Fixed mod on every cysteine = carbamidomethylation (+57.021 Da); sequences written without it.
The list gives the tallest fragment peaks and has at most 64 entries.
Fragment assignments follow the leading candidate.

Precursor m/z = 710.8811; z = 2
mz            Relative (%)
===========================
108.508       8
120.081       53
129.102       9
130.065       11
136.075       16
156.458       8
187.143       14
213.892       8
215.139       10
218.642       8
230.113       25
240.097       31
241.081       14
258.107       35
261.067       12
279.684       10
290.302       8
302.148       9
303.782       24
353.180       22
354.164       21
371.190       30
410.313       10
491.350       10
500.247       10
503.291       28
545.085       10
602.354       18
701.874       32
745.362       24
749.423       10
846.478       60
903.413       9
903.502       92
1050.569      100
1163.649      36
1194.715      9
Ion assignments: 503.291 -> y5, 602.354 -> y6, 749.423 -> y7, 846.478 -> y8, 903.502 -> y9, 1050.569 -> y10, 1163.649 -> y11, 258.107 -> b2, 371.190 -> b3, 240.097 -> b2-H2O, 241.081 -> b2-NH3, 353.180 -> b3-H2O, 354.164 -> b3-NH3, 500.247 -> b4-H2O, 230.113 -> a2, 701.874 -> parent-H2O 2+, 302.148 -> int. FGP, 120.081 -> imm F
Putative peptide: QEIFGPFVSAIGR
Estimated confidence: near certain
Next best: none
Mods: none
Elemental formula: C66H101N17O18
Monoisotopic mass: 1419.7510 Da
Precursor mass error: -2.4 ppm
Intensity explained: 74%
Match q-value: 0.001
Protein match: PDZ and LIM domain protein 5-like isoform X1 (LOC116308055, A0A6P8J2Q6)
Neutral mass: 1419.748 Da

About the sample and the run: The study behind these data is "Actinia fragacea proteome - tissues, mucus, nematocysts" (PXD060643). Derived from Actinia fragacea. Proteome survey of the sea anemone Actinia fragacea, comparing the venomous nematocyst extract with four tissues (acrorhagi, tentacles, mesenteric filaments, column) and mucus secretion. Nematocysts were isolated from pooled tentacles of specimen batches, and tissues and mucus were dissected from three specimens, to catalogue toxins, antimicrobial peptides and other bioactive proteins. Experimental condition: extract: SDT buffer protein extract, trypsin digest. Peptides were produced with trypsin as the protease. How were the spectra acquired? On Q Exactive HF, using HCD.